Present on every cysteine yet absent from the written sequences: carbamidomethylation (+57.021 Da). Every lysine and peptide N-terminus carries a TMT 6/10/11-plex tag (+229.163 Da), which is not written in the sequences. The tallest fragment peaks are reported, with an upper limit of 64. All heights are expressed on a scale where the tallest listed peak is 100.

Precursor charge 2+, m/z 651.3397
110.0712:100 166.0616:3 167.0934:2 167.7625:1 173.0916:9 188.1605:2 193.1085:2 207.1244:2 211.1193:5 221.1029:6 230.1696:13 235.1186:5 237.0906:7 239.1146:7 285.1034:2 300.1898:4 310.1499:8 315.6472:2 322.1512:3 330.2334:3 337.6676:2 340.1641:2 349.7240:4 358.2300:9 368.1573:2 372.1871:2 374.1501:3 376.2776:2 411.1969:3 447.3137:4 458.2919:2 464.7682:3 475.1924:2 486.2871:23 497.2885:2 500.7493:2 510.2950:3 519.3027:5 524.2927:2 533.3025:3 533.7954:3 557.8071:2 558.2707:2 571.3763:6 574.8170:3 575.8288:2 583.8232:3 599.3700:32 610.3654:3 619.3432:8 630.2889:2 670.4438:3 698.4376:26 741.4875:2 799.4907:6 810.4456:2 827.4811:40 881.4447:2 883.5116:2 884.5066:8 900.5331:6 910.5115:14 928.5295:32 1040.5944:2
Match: QQLVETHM[+15.9949]A (99%)
Modifications: oxidation on M8
Calculated monoisotopic mass: 1300.6648 Da
Precursor error: +0.0 ppm
Source protein: Amyloid-beta precursor protein (APP, P05067)
Residues: 451-459
Observed mass: 1300.665 Da
Order not fixed by the main ion series: M8-A9
Annotated peaks: 110.0712 [immonium H] | 173.0916 [y2-CH4SO] | 211.1193 [internal TH-CO] | 221.1029 [internal TH-H2O] | 230.1696 [whole tag] | 237.0906 [y2] | 239.1146 [internal TH] | 285.1034 [internal HM[+15.9949]] | 310.1499 [y3-CH4SO] | 330.2334 [a1] | 358.2300 [b1] | 368.1573 [internal ETH] | 374.1501 [y3] | 411.1969 [y4-CH4SO] | 458.2919 [a2] | 475.1924 [y4] | 486.2871 [b2] | 524.2927 [b7-H2O 2+] | 533.3025 [b7 2+] | 571.3763 [a3] | 599.3700 [b3] | 619.3432 [precursor-CH4SO 2+] | 670.4438 [a4] | 698.4376 [b4] | 799.4907 [a5] | 810.4456 [b5-NH3] | 827.4811 [b5] | 900.5331 [a6] | 910.5115 [b6-H2O] | 928.5295 [b6]

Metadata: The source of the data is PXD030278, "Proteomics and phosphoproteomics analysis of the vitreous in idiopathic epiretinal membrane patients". The material is from Homo sapiens. Experimental condition: material: vitreous humor. Proteins were cut into peptides with trypsin. Fragmentation: HCD; instrument: Orbitrap Exploris 480.